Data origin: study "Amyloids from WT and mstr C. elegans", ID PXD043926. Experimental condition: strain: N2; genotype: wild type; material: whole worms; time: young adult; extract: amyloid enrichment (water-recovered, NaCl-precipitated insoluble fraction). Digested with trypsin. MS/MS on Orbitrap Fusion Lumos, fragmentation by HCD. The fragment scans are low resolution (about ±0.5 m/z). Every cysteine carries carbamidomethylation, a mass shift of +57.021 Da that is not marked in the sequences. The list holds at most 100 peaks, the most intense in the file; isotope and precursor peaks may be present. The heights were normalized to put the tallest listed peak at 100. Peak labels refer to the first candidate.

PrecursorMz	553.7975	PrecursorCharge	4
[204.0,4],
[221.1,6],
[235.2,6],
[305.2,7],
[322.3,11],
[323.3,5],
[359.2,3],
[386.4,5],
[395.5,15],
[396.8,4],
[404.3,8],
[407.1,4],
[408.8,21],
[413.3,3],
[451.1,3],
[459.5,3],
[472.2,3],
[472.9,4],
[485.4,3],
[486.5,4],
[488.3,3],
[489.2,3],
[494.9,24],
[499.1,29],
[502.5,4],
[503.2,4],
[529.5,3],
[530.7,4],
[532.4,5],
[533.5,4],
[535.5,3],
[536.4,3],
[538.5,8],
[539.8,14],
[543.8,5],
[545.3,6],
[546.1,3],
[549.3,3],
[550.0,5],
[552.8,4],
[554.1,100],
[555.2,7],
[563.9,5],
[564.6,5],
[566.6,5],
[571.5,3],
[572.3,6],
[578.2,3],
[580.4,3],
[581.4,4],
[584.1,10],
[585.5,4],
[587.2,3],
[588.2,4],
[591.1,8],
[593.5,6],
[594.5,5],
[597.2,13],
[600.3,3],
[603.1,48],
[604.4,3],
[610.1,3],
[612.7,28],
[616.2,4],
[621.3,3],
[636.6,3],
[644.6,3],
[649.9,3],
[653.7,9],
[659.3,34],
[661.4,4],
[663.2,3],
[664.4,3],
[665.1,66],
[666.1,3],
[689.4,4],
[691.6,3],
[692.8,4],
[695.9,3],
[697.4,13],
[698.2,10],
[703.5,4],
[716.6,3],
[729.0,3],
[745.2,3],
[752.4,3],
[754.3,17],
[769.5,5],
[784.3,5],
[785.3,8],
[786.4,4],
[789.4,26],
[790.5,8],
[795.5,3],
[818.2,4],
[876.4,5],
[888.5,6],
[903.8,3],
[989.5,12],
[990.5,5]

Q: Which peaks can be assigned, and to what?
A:
mz,ion
305.2,y3
404.3,y4
532.4,y5
789.4,y7
395.5,y7^2
888.5,y8
563.9,y10^2
697.4,y13^2
754.3,y14^2
665.1,y18^3
221.1,b2
407.1,b3
578.2,b5
876.4,b8
408.8,y11^3 or b11^3
612.7,y11^2 or b11^2
989.5,y9 or b9
790.5,y7+i

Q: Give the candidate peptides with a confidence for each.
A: GYWGNKIGLPHTVPCKVTGK
Certainty: almost certain, 99%

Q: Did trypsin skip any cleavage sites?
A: Count: 2. Location: after K6 and K16.

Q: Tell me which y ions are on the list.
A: y3, y4, y5, y7, y8, y10, y13, y14 and y18.